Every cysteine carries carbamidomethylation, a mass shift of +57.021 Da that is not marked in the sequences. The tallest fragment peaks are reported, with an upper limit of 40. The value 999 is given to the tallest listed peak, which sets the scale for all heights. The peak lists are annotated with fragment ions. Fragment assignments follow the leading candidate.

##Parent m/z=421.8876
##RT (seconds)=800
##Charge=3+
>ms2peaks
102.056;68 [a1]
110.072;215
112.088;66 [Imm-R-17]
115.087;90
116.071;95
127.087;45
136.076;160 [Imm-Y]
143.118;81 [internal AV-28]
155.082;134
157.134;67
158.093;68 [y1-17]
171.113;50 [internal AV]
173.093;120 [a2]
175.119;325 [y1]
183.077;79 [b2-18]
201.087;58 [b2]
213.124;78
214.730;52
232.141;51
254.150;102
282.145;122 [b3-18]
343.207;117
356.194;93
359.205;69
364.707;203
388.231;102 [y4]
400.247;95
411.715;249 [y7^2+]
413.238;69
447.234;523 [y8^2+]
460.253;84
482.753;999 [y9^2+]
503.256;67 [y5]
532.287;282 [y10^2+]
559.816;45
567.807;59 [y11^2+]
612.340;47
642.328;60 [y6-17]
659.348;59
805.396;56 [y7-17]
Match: EAVAAYRDAAAR, probability 99%
Calculated monoisotopic mass: 1262.6367 Da
Error: +3.3 ppm
Intensity explained: 66%
Cleavages seen: 8 of 11
Stretches of unproven order: Y6-R7

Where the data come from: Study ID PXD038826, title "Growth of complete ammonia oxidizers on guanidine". Species of origin: Candidatus Nitrospira inopinata. The proteins underwent trypsin digestion. The mass spectrometer used was Q Exactive HF, with HCD as the fragmentation method.